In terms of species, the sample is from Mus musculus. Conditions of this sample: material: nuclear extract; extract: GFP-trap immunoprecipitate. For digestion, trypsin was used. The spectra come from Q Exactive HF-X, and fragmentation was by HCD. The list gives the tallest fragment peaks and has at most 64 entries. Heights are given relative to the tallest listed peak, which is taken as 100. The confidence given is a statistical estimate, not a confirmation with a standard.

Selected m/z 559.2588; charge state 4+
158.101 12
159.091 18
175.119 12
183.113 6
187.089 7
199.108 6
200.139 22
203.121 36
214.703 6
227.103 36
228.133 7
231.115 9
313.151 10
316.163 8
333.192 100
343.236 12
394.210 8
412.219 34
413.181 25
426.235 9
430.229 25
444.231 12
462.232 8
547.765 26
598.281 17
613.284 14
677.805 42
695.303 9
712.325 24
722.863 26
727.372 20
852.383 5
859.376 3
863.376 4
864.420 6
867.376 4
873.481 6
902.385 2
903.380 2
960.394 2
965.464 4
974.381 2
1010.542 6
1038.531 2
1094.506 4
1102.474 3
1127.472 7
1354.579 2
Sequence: NLSEDRHLEMEPANSSNYK [fairly high, 90%]
Modifications: none
Calculated mass: 2233.0070 Da
Matched intensity: 27%
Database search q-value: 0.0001
Precursor neutral mass: 2233.006 Da
What each peak is:
a2	200.139
b2	228.133
b9²⁺	547.765
y5	598.281
b10²⁺	613.284
b11²⁺	677.805
y6-NH3	695.303
y6	712.325
b7	852.383
y8-NH3	863.376
b8	965.464
b9	1094.506
b11	1354.579